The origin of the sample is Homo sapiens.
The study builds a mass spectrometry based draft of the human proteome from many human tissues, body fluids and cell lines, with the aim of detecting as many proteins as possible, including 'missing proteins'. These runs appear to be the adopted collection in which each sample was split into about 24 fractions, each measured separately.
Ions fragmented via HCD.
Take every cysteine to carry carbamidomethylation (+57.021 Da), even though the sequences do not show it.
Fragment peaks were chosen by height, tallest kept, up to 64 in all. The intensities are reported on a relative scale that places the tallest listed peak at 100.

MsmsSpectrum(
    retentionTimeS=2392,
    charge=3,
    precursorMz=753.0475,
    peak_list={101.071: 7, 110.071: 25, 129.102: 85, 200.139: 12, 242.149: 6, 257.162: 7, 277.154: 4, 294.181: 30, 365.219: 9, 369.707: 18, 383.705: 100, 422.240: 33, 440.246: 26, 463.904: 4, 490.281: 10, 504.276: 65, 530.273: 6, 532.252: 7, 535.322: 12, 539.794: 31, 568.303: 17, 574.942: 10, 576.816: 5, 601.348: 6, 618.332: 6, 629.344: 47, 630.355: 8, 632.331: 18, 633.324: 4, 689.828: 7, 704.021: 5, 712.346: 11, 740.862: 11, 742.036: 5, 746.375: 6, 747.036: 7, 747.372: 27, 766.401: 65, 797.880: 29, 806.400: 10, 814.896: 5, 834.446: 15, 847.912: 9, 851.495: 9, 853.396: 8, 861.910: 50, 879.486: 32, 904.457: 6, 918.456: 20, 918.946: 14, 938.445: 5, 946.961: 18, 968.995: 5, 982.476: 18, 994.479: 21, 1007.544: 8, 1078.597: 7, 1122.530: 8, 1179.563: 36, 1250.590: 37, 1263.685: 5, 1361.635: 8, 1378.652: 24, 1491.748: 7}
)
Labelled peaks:
ion	m/z
y2	294.181
y3	365.219
y4	422.240
y5	535.322
y8	834.446
y9	994.479
y10	1122.530
y11	1179.563
y12	1250.590
y13	1378.652
y13++	689.828
y14	1491.748
y14++	746.375
y15++	814.896
b4	530.273
b5	629.344
b6	766.401
b6++	383.705
b7	879.486
b7++	440.246
b8	1007.544
b8++	504.276
b9	1078.597
b9++	539.794
b10++	568.303
b11++	632.331
b12++	712.346
b13++	740.862
b14++	797.880
b15++	861.910
b16++	918.456
b17++	946.961
b18++	982.476
y2-NH3	277.154
y13-NH3	1361.635
b15-NH3++	853.396
b17-NH3++	938.445
a5	601.348
a7	851.495
p-H2O+++	747.036
p-NH3+++	747.372
int(AK)	200.139
int(LQ)	242.149
int(GAK)	257.162
imm. Q	101.071
imm. H	110.071
Hits:
- MREIVHLQAGQCGNQIGAKF [50%]
- MREIVHIQAGQCGNQIGAKF [50%]
Neutral mass: 2256.121 Da